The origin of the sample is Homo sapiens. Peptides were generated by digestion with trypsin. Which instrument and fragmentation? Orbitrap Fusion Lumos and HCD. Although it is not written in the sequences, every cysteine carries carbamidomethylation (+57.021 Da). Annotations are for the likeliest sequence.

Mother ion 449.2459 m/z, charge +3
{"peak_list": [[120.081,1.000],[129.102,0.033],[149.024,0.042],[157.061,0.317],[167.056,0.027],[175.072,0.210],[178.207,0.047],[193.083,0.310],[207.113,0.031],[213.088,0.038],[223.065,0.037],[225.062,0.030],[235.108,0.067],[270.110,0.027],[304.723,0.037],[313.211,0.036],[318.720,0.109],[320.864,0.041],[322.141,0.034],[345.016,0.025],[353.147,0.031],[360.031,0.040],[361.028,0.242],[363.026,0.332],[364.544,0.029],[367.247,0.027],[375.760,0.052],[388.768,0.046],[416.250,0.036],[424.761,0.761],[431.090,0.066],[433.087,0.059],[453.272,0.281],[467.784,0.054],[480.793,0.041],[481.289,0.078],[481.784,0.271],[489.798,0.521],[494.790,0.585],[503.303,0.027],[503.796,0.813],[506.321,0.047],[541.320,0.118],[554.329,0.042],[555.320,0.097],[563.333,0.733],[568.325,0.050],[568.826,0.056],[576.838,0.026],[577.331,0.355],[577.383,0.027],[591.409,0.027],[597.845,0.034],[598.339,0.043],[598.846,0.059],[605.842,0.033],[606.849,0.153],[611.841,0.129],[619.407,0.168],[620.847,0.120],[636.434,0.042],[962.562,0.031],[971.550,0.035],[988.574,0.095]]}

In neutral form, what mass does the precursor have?
From (m/z − 1.00728) × 3 we get 1344.716 Da.

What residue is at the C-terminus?
Serine, written S.

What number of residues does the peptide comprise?
Its length is 12 residues.

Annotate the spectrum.
imm(F) (120.081), y2-18 (175.072), y2 (193.083), internal-FS-28 (207.113), internal-PD (213.088), internal-FS (235.108), internal-PDG (270.110), b2 (313.211), b5^2 (318.720), y3-18 (322.141), b6^2 (367.247), b7-17^2 (416.250), b7^2 (424.761), b8^2 (453.272), b9-18^2 (494.790), b9^2 (503.796), b4-17 (506.321), b10-18^2 (568.325), b10-18^2 M+1 (568.826), b10^2 (577.331), b11-18^2 (611.841), b5-17 (619.407), b11^2 (620.847), b5 (636.434), b9-18 (988.574)

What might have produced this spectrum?
RRPLLPDGTFSS [0.99]

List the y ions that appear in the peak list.
y2.

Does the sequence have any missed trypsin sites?
After R1; 1 in total.